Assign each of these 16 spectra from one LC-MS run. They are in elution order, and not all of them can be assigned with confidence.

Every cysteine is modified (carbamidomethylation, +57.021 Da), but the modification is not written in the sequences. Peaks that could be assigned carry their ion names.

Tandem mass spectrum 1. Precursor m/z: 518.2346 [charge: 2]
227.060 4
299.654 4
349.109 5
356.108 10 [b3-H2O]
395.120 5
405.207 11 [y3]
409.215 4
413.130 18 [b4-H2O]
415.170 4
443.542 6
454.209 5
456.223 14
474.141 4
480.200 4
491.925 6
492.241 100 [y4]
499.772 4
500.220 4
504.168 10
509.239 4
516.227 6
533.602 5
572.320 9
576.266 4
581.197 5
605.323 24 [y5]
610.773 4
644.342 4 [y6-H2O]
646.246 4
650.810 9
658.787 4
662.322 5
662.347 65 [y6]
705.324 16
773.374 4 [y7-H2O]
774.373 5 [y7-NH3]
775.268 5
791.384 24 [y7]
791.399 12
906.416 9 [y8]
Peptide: EDEGLSTER
Confidence: high, 99%
Matched intensity: 61%; Bonds covered: 6 of 8; Species: Candidatus Lokiarchaeum

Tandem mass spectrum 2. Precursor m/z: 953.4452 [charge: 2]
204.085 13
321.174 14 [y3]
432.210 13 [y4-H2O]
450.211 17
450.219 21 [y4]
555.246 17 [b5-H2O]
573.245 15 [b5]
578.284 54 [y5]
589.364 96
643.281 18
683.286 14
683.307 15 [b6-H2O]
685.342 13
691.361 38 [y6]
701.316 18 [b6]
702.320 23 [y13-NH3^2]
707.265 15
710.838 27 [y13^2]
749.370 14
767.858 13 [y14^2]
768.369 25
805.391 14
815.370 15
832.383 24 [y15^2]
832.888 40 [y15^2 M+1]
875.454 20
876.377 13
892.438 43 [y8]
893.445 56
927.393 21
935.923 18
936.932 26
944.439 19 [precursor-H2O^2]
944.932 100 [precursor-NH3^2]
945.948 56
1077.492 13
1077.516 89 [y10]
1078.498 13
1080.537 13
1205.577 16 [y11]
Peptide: ELENSQQNASNLQESSK
Confidence: high, 99%
Matched intensity: 54%; Bonds covered: 11 of 16; Species: Candidatus Lokiarchaeum

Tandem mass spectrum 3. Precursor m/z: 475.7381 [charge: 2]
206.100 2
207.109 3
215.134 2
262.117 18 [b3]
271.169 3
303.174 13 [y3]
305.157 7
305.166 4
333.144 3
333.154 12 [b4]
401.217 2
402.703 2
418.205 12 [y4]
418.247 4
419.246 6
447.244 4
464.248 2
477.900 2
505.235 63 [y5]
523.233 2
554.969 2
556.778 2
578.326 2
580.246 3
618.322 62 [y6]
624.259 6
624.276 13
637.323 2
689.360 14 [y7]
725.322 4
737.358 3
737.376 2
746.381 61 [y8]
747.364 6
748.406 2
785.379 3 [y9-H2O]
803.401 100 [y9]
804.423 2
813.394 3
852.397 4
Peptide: FGGAISDGAR
Confidence: high, 99%
Matched intensity: 77%; Bonds covered: 7 of 9; Species: Candidatus Lokiarchaeum

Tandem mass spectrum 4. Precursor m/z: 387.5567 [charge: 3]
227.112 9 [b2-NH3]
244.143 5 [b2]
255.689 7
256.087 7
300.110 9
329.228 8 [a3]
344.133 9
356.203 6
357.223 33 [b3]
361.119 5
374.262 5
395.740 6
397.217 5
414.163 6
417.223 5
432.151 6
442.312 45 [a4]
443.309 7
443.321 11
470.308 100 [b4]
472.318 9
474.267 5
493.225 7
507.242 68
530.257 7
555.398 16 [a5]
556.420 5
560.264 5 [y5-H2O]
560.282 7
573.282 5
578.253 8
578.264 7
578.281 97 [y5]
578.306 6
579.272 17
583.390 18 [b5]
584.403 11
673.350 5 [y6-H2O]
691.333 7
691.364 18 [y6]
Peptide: SRIIITDSQK
Confidence: fairly high, 90%
Matched intensity: 58%; Bonds covered: 4 of 9; Species: Candidatus Lokiarchaeum

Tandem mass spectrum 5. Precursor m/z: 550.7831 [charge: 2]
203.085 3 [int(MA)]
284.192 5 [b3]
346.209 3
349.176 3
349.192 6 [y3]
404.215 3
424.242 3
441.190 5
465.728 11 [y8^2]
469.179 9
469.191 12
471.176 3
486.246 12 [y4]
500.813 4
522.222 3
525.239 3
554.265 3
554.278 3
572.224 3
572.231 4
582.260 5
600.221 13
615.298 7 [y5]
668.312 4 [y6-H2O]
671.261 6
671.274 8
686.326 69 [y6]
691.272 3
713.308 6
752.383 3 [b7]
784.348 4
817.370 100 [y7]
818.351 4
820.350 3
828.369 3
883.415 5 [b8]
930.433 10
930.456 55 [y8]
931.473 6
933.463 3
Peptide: GIIMAEHMAK
Confidence: high, 99%
Matched intensity: 67%; Bonds covered: 7 of 9; Species: Candidatus Lokiarchaeum

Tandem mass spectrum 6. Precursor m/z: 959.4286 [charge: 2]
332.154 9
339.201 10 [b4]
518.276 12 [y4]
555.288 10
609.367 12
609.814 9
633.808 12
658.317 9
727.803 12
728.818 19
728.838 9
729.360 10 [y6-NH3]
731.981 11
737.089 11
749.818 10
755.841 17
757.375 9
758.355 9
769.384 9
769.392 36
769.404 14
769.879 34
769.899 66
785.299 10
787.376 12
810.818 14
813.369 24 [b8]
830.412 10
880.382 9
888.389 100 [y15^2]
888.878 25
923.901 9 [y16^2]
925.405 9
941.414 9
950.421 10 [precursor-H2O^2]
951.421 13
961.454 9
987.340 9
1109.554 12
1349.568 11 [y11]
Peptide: AAPVTEEDDDEDIEIEK
Confidence: fairly high, 90%
Matched intensity: 28%; Bonds covered: 6 of 16; Species: Candidatus Lokiarchaeum

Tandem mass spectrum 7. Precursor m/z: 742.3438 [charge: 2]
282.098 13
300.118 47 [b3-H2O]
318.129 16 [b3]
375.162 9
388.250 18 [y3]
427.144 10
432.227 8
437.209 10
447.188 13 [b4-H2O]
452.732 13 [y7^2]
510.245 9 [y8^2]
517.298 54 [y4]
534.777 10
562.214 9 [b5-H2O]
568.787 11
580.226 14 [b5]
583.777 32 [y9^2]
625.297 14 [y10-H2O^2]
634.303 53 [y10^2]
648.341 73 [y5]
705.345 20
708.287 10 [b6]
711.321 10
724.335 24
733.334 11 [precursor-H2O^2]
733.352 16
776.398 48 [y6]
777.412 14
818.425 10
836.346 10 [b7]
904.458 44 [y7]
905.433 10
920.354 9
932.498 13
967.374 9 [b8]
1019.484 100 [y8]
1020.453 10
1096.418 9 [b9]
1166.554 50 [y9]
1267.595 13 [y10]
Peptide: DTTFDQQMEQIK
Confidence: high, 99%
Matched intensity: 76%; Bonds covered: 8 of 11; Species: Candidatus Lokiarchaeum

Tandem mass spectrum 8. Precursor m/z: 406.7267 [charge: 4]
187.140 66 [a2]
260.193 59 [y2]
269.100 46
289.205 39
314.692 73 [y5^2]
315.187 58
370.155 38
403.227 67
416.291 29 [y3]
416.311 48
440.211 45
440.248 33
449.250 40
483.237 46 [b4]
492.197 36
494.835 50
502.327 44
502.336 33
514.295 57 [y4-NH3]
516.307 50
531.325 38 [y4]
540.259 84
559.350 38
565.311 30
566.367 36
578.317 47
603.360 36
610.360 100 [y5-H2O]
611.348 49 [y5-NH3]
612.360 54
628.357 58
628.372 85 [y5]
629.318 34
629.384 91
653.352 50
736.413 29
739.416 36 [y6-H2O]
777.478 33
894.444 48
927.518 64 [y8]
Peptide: TIMHTIGLEPDRLK
Confidence: fairly high, 90%
Matched intensity: 35%; Bonds covered: 6 of 13; Species: Candidatus Lokiarchaeum

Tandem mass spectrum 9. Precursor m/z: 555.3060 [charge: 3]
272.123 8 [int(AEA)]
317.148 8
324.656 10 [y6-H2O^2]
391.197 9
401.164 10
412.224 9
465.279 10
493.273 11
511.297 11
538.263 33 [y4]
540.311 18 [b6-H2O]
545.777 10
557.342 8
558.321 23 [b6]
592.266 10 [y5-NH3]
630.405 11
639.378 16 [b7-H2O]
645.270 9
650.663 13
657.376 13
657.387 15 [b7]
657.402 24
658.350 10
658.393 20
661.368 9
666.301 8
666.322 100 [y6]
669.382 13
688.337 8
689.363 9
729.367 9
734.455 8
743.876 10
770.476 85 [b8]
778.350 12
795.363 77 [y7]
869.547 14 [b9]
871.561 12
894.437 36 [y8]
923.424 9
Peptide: KAGVTTVIVEGAEAYR
Confidence: fairly high, 90%
Matched intensity: 60%; Bonds covered: 6 of 15; Species: Candidatus Lokiarchaeum

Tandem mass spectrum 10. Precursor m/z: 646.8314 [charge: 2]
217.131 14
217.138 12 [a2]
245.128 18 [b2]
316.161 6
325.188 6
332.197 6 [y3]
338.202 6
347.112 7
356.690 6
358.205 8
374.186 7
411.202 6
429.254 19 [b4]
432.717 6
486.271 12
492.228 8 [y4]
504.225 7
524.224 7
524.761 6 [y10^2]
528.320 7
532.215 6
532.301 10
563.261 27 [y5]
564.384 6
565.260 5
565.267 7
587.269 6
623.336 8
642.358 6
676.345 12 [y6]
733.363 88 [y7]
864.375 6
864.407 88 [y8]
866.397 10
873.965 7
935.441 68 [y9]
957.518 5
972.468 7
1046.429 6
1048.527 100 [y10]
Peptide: IMIAMGLACNAK
Confidence: high, 99%
Matched intensity: 69%; Bonds covered: 8 of 11; Species: Candidatus Lokiarchaeum

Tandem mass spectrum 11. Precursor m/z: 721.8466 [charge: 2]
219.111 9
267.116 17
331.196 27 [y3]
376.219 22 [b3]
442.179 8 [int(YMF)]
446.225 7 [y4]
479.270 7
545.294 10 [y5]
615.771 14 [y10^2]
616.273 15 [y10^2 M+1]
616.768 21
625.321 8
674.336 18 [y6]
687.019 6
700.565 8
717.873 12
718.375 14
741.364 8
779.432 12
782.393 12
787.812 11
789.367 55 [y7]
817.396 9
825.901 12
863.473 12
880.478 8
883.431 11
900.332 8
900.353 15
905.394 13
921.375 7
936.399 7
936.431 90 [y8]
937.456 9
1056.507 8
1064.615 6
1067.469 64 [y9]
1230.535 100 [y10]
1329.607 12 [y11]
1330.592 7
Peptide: IVYMFDEVDPSK
Confidence: high, 99%
Matched intensity: 62%; Bonds covered: 9 of 11; Species: Candidatus Lokiarchaeum

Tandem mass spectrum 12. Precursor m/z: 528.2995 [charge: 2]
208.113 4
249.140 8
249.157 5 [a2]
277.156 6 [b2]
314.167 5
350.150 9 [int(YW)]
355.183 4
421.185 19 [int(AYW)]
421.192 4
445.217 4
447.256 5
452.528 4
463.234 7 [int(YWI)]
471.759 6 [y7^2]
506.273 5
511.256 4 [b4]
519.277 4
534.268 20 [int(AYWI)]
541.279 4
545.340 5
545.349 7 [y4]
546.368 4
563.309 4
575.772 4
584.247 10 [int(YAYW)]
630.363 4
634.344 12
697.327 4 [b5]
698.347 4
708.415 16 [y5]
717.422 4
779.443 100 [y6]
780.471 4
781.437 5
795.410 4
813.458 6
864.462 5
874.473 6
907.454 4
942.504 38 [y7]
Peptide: LYAYWIVK
Confidence: high, 99%
Matched intensity: 66%; Bonds covered: 5 of 7; Species: Candidatus Lokiarchaeum

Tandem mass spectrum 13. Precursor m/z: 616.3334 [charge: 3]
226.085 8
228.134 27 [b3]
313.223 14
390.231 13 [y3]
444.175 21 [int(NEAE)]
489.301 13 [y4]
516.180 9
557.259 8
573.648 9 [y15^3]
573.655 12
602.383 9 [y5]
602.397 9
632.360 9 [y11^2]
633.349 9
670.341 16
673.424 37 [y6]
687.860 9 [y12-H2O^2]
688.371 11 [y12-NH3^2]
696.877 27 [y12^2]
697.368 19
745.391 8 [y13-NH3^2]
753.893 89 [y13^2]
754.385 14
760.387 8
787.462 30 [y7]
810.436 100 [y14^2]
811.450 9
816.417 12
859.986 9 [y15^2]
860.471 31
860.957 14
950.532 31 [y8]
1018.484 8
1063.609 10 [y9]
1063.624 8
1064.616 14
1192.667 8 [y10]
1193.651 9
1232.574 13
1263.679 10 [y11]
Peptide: GAVINEAELYNALVDKK
Confidence: high, 99%
Matched intensity: 66%; Bonds covered: 13 of 16; Species: Candidatus Lokiarchaeum

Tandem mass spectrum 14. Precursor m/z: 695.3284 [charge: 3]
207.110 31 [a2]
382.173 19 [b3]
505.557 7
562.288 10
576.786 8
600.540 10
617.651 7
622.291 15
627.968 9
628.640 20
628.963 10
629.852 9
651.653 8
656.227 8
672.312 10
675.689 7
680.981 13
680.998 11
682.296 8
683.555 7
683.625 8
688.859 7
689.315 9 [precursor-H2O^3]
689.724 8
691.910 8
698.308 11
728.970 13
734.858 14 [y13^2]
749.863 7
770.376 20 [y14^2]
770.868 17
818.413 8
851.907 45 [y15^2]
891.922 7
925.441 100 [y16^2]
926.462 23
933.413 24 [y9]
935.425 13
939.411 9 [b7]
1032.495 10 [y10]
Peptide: SFFYAWHIVGGVEEEEGK
Confidence: fairly high, 90%
Matched intensity: 48%; Bonds covered: 7 of 17; Species: Candidatus Lokiarchaeum

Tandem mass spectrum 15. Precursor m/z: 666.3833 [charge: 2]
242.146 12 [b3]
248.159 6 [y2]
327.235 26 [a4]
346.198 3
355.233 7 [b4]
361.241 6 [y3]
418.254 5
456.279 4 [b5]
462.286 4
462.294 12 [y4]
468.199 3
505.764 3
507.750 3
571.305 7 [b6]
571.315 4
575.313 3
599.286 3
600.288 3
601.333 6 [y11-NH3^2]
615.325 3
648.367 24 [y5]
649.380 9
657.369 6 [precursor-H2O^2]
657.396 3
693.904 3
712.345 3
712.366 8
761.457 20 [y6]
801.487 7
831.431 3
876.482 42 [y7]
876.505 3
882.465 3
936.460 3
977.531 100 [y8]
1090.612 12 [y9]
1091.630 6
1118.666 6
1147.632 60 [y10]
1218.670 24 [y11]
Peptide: LAGITDIWTITK
Confidence: high, 99%
Matched intensity: 79%; Bonds covered: 10 of 11; Species: Candidatus Lokiarchaeum

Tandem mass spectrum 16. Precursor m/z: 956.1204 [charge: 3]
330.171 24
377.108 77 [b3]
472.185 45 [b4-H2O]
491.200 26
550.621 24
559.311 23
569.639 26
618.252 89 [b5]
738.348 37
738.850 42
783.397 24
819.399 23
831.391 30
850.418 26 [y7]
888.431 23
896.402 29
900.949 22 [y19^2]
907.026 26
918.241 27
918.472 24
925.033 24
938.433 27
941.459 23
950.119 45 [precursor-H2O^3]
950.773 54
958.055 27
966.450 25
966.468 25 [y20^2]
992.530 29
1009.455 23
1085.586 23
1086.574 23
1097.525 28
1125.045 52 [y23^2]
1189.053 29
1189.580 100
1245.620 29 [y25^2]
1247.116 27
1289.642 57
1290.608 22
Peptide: CESLQGFIMTHAVGGGSGGGLGCLIMEK
Confidence: low, 60%

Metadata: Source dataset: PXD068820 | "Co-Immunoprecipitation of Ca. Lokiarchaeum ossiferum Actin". In terms of species, the sample is from Candidatus Lokiarchaeum ossiferum. Mild formaldehyde crosslinking, detergent lysis, anti-Lokiactin or IgG magnetic-bead IP; on-bead LysC/trypsin digestion, C18 StageTips; nanoLC (Aurora C18, 60 min gradient) on timsTOF HT in DDA-PASEF mode; FragPipe label-free quantification. Proteolytic enzyme: trypsin. The instrument used was timsTOF HT.